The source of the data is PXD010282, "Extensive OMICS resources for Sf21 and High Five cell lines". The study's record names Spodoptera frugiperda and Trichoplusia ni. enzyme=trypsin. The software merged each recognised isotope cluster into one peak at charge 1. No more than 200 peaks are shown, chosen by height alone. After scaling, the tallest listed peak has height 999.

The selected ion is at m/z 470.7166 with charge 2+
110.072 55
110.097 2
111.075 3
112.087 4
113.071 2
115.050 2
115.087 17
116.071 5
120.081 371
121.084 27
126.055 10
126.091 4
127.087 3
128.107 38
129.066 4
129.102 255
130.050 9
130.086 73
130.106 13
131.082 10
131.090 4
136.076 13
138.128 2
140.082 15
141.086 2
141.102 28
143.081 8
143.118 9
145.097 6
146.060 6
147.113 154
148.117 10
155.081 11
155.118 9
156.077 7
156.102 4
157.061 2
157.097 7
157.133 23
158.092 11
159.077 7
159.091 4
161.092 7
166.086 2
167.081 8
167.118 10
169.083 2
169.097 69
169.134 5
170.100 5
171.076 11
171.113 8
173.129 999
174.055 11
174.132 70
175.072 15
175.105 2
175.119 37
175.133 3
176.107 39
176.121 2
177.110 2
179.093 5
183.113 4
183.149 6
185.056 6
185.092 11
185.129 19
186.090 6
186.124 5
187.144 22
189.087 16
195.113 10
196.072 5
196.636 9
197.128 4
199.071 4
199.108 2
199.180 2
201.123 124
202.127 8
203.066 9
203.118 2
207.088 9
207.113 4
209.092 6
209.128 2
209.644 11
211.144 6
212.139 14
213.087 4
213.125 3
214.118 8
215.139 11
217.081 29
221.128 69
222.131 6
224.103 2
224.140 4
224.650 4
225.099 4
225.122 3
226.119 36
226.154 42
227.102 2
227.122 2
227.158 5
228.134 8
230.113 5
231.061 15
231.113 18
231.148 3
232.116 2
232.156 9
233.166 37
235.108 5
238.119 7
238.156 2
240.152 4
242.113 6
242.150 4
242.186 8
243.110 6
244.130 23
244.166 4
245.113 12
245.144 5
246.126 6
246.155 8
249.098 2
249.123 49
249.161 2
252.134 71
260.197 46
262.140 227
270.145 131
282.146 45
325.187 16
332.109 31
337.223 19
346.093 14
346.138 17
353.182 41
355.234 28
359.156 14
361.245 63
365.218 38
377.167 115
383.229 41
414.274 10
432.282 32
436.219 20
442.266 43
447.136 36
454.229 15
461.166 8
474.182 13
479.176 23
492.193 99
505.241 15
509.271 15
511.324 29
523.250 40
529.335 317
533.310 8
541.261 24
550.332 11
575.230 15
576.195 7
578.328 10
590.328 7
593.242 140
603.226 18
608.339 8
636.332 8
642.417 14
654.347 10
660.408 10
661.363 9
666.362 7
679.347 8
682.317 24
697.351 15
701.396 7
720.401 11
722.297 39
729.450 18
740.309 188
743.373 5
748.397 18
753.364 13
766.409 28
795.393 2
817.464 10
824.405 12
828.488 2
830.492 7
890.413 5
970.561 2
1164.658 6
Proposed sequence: SLFTDDDK
Assignment confidence: 0.99
Runners-up: n/a
Elemental formula: C40H61N9O17; Error: +0.1 ppm; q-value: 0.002; Stretches of unproven order: S1-L2
Marked peaks:
120.081	F immonium
121.084	F immonium iso1
129.102	y1-H2O
130.086	y1-NH3
130.106	y1-H2O iso1
131.090	y1-NH3 iso1
147.113	y1
148.117	y1 iso1
173.129	a2
174.132	a2 iso1
183.113	b2-H2O
189.087	TD-CO internal
199.071	TD-H2O internal
201.123	b2
202.127	b2 iso1
203.066	DD-CO internal
217.081	TD internal
221.128	FT-CO internal
222.131	FT-CO internal iso1
231.061	DD internal
231.113	FT-H2O internal
232.116	FT-H2O internal iso1
244.130	y2-H2O
245.113	y2-NH3
249.123	FT internal
262.140	y2
332.109	TDD internal
359.156	y3-H2O
377.167	y3
447.136	TDDD internal
474.182	y4-H2O
479.176	FTDD internal
492.193	y4
575.230	y5-H2O
593.242	y5
722.297	y6-H2O
740.309	y6